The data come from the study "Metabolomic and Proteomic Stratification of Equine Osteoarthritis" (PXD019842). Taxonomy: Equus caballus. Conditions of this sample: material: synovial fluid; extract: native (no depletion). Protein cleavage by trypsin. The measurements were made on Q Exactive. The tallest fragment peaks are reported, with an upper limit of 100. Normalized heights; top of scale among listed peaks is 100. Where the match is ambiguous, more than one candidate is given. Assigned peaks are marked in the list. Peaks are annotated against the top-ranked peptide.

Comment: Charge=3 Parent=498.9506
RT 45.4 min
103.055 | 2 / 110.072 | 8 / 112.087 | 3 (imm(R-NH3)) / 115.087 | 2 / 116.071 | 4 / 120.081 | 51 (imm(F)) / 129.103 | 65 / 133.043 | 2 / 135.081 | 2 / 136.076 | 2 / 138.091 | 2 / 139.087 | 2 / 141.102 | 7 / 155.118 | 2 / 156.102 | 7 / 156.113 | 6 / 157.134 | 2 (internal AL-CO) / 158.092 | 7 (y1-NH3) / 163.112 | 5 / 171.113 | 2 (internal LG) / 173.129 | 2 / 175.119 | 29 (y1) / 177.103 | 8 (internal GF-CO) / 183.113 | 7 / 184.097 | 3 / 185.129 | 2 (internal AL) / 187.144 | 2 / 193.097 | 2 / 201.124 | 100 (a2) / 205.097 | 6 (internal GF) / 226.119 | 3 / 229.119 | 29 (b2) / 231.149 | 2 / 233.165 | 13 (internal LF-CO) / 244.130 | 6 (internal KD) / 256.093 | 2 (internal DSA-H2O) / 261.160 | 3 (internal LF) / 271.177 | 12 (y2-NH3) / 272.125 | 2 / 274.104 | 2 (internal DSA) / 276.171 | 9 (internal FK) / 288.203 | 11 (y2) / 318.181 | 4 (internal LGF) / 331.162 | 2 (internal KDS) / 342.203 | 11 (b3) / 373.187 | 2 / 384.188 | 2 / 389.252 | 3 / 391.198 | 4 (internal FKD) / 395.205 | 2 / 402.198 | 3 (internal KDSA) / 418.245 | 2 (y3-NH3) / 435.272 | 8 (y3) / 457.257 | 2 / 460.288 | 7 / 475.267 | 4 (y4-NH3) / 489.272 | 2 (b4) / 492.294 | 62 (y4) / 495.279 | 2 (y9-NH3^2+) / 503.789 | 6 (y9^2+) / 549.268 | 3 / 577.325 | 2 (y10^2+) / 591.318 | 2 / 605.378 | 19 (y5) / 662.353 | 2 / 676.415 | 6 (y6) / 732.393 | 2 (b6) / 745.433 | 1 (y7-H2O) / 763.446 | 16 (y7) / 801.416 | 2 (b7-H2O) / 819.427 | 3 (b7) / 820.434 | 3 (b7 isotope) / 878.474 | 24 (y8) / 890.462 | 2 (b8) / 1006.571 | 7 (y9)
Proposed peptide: DLLFKDSALGFLR
Est. probability: 0.99
Other candidates: none found
Monoisotopic mass: 1493.8242 Da
Error: +3.8 ppm
Intensity explained: 75%
Backbone bonds with an ion: 11 of 12